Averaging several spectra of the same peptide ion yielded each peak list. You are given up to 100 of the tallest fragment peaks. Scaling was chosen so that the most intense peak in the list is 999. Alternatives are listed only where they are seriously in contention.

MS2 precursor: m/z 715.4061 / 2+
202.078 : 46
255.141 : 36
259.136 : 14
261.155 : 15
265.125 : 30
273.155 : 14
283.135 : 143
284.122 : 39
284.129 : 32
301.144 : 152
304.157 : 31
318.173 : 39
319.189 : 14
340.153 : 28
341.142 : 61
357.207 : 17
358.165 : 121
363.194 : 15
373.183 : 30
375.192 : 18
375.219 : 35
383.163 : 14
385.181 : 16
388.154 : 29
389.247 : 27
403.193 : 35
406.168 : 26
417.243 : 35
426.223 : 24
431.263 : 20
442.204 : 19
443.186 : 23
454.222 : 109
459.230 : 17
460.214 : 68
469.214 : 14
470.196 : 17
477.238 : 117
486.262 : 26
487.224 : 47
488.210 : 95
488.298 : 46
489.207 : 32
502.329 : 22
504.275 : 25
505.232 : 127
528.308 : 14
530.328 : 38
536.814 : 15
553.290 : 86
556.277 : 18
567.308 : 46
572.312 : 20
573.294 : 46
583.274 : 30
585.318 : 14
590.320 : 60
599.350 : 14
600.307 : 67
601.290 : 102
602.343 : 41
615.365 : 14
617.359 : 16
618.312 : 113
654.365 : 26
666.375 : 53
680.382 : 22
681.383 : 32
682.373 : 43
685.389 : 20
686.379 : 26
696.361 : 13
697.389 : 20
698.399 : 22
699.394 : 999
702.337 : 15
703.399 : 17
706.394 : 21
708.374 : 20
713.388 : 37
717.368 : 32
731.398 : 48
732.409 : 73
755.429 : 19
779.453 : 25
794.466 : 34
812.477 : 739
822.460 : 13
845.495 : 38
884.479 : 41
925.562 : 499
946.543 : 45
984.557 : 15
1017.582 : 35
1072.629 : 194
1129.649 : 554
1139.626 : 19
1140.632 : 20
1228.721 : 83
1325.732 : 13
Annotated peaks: y3 +EVK (375.219), y4 +L (488.298), y5 +N (602.343), y6 +P (699.394), y7 +L (812.477), y8 +I (925.562), y9 +F (1072.629), y9(2+) (536.814), y10 +G (1129.649), y11 +V (1228.721), b2 +NS (202.078), b3 +V (301.144), b4 +G (358.165), b5 +F (505.232), b6 +I (618.312), b7 +L (731.398), y3-H2O (357.207), y5-NH3 (585.318), y6-H2O (681.383), y6-NH3 (682.373), y7-H2O (794.466), y9-NH3(2+) (528.308), b3-H2O (283.135), b3-NH3 (284.122), b4-H2O (340.153), b4-NH3 (341.142), b5-H2O (487.224), b5-NH3 (488.210), b6-H2O (600.307), b6-NH3 (601.290), b7-H2O (713.388), a3 (273.155), a5 (477.238), a6 (590.320), a7 (703.399), p-H2O(2+) (706.394), FI internal (261.155), VGF internal (304.157), GFI internal (318.173), VGFI internal (417.243), GFIL internal (431.263), PNLE internal (454.222), PNLEV internal (553.290), b5-NH3 isotope (489.207)
Sequences that fit:
#1 NSVGFILPNLEVK - 99%
PTMs: none
Chemical formula: C66H108N16O19
Theoretical neutral mass: 1428.7977 Da
Bond coverage: 9 of 12

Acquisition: The sample was taken from Zea mays. Acquired with CID fragmentation.